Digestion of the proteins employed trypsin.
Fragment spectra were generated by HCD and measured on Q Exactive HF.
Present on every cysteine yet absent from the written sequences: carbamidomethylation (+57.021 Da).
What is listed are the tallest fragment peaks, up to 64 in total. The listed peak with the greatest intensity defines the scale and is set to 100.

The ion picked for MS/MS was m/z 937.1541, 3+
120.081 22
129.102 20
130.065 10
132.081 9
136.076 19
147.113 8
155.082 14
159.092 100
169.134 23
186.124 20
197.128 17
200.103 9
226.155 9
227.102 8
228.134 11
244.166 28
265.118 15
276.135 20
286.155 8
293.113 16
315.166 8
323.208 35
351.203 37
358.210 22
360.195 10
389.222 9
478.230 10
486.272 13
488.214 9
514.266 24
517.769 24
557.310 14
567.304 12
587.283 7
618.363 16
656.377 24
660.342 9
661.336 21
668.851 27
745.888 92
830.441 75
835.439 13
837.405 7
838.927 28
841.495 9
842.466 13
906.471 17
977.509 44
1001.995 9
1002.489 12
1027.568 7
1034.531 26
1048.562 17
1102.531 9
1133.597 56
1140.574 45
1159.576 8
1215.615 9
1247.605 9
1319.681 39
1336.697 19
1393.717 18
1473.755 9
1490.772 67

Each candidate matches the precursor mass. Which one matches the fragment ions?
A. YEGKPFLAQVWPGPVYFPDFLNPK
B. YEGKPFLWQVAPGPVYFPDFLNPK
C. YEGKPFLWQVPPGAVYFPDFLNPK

Option: A; peptide: YEGKPFLAQVWPGPVYFPDFLNPK. A count of matched b and y ions gives 24 for A, 18 for B and 10 for C.

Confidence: confident
Fragment assignments: 147.113 = y(1), 244.166 = y(2), 358.210 = y(3), 618.363 = y(5), 830.441 = y(7), 977.509 = y(8), 1140.574 = y(9), 1336.697 = y(11), 668.851 = y(11)++, 1393.717 = y(12), 1490.772 = y(13), 745.888 = y(13)++, 838.927 = y(14)++, 293.113 = b(2), 478.230 = b(4), 835.439 = b(7), 906.471 = b(8), 1034.531 = b(9), 517.769 = b(9)++, 1133.597 = b(10), 567.304 = b(10)++, 1319.681 = b(11), 660.342 = b(11)++, 1473.755 = b(13), 129.102 = y(1)-H2O, 226.155 = y(2)-H2O, 265.118 = a(2), 155.082 = int(PG), 169.134 = int(PV-CO), 186.124 = int(GK), 197.128 = int(PV), 200.103 = int(AQ), 228.134 = int(QV), 286.155 = int(VW), 315.166 = int(EGK), 351.203 = int(PGPV), 360.195 = int(PVY), 514.266 = int(PGPVY), 557.310 = int(PFLAQ), 587.283 = int(PDFLN), 656.377 = int(PFLAQV), 661.336 = int(PGPVYF), 120.081 = immonium F, 136.076 = immonium Y, 159.092 = immonium W